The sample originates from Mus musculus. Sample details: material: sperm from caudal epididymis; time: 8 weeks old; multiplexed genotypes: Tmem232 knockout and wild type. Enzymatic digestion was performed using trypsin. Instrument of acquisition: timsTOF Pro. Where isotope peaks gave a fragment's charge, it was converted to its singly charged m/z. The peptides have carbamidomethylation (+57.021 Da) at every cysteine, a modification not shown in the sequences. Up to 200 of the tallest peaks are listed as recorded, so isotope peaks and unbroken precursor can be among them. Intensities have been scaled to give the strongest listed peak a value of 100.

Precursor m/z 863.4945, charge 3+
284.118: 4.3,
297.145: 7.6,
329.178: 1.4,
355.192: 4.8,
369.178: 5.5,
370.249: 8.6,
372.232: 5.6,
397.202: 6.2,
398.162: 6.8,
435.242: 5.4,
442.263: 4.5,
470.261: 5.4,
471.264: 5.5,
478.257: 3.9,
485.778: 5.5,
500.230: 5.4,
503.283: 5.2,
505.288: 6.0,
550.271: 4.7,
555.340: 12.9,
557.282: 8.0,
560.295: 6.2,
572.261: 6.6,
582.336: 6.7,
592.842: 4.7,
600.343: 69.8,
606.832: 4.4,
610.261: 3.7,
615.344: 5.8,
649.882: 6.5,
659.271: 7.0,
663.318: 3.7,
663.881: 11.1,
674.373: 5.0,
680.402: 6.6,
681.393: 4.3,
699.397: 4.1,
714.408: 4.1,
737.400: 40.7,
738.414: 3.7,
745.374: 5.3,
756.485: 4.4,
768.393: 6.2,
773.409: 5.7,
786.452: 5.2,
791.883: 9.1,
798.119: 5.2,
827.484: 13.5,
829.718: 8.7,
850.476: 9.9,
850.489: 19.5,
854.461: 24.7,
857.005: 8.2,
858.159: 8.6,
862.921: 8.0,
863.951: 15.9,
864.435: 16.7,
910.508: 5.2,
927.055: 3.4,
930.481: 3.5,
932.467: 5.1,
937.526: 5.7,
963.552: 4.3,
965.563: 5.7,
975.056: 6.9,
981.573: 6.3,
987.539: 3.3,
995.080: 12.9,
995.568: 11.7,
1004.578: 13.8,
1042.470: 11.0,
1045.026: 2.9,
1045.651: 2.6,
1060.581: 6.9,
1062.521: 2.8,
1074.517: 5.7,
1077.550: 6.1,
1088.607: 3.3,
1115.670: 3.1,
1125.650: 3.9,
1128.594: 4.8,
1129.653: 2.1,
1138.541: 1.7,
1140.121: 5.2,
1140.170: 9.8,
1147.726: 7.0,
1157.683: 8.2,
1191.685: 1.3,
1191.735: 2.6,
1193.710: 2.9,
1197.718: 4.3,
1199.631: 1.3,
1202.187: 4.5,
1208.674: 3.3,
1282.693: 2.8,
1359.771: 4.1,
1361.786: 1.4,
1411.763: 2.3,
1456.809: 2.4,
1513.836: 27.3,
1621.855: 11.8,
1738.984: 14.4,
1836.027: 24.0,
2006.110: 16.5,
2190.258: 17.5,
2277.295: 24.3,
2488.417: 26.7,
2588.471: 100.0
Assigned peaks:
a5 442.263
b5 470.261
y6-H2O 582.336
y6 600.343
b12-NH3^2 606.832
b12^2 615.344
b13^2 663.881
y13^2 680.402
b14^2 699.397
y7 737.400
y8 850.489
y16^2 854.461
y18^2 975.056
b19^2 995.080
b11 1115.670
y11 1191.685
y13 1359.771
y14-NH3 1456.809
b17 1738.984
y17 1836.027
y19 2006.110
y21 2190.258
y22 2277.295
prec 2588.471
Candidate: TPLSALGLKPHNPADILLHPTGVAR
Assignment confidence: 0.99
Modifications: none
Chemical formula: C117H194N34O32
Calculated monoisotopic mass: 2587.4598 Da
Bond coverage: 14 of 24
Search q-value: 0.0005
Precursor neutral mass: 2587.462 Da